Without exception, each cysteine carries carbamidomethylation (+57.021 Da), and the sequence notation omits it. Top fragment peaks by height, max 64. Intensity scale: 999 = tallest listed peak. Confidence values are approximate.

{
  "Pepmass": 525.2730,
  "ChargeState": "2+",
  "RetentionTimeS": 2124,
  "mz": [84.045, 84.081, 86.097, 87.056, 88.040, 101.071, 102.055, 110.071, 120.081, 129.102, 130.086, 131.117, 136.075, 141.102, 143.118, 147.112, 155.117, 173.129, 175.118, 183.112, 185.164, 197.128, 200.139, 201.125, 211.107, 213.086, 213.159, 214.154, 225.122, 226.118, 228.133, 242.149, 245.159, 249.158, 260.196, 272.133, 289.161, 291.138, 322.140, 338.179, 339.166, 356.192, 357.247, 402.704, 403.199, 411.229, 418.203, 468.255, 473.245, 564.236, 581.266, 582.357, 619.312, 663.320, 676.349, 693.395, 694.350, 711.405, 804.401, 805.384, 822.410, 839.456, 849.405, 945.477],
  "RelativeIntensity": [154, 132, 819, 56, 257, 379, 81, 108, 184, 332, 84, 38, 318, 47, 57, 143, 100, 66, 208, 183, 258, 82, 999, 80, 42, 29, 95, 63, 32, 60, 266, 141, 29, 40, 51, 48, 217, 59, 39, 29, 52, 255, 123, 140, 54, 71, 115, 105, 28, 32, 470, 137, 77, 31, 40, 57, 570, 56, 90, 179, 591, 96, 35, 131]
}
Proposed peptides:
#1 NLQIYENR	99%
Modified residues: none | Cleavages seen: 7 of 7 | Neutral mass: 1048.531 Da | Residues the ladder does not order: none
Fragment matches: 84.045 [immonium E-18], 86.097 [immonium L/I], 87.056 [a1], 101.071 [immonium Q], 102.055 [immonium E], 136.075 [immonium Y], 175.118 [y1], 200.139 [a2], 211.107 [b2-17], 214.154 [internal-LQ-28], 228.133 [b2], 242.149 [internal-LQ], 272.133 [y2-17], 289.161 [y2], 291.138 [y4^2], 338.179 [b3-18], 339.166 [b3-17], 356.192 [b3], 402.704 [y6-18^2], 403.199 [y6-17^2], 418.203 [y3], 468.255 [y7^2], 564.236 [y4-17], 581.266 [y4], 694.350 [y5], 804.401 [y6-18], 805.384 [y6-17], 822.410 [y6]

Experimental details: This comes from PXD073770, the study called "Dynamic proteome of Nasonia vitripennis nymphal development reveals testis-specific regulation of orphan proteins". Taxonomy: Nasonia vitripennis. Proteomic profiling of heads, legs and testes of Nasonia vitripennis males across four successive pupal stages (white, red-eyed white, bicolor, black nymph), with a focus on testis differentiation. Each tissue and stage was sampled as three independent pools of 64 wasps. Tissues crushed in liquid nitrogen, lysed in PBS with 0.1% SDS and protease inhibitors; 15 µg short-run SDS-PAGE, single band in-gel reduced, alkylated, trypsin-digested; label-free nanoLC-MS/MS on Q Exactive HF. The enzyme used for digestion was trypsin. Tandem mass spectra were obtained on Q Exactive HF.